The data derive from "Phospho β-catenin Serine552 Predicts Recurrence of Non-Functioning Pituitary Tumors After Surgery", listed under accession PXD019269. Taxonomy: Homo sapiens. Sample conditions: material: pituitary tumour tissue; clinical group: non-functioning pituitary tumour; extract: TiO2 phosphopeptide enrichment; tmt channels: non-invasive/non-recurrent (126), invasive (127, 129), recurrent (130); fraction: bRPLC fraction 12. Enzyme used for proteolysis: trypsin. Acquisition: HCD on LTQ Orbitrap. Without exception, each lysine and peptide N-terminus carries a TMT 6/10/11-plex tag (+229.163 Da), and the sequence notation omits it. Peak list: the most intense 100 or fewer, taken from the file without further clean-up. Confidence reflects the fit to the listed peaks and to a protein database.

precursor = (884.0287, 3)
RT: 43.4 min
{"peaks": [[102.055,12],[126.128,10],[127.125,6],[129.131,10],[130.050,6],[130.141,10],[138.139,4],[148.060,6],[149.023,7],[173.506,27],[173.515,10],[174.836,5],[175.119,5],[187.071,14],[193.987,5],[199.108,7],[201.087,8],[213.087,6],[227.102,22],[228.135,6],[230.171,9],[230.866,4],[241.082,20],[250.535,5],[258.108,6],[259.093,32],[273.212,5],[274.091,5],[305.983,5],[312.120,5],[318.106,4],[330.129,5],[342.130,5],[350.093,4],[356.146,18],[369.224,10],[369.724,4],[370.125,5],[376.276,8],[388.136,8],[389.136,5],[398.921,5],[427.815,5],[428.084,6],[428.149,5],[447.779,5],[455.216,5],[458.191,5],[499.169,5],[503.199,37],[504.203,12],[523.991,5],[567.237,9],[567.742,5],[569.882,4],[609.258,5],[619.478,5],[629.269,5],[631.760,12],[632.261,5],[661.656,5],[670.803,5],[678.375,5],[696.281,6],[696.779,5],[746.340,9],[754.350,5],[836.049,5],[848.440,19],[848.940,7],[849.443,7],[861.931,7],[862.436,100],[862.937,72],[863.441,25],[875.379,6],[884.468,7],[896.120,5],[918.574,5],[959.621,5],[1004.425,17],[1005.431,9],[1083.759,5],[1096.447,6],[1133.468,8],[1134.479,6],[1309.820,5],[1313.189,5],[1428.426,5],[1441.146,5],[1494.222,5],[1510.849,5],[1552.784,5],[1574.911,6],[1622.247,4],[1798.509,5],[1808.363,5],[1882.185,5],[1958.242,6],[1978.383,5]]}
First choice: EEEEEEEEEAEAGEEAVPEEE (prob. 90%)
Formula: C104[13C]4H161N22[15N]O54
Calculated monoisotopic mass: 2649.0664 Da
Intensity explained: 24%
Bonds covered: 6 of 20
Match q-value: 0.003
Protein: Chromogranin-A (CHGA, P10645)
Organism: Homo sapiens
Observed mass: 2649.064 Da
Specificity: one end was not made by the enzyme
Marked peaks:
102.055 imm(E)
126.128 reporter
127.125 reporter
129.131 reporter
130.050 y1-H2O
130.141 reporter
148.060 y1
230.171 whole tag
259.093 y2-H2O
388.136 y3-H2O
389.136 y3-H2O iso1
503.199 y4
504.203 y4 iso1
746.340 b4
875.379 b5
1004.425 b6
1005.431 b6 iso1
1133.468 b7
1134.479 b7 iso1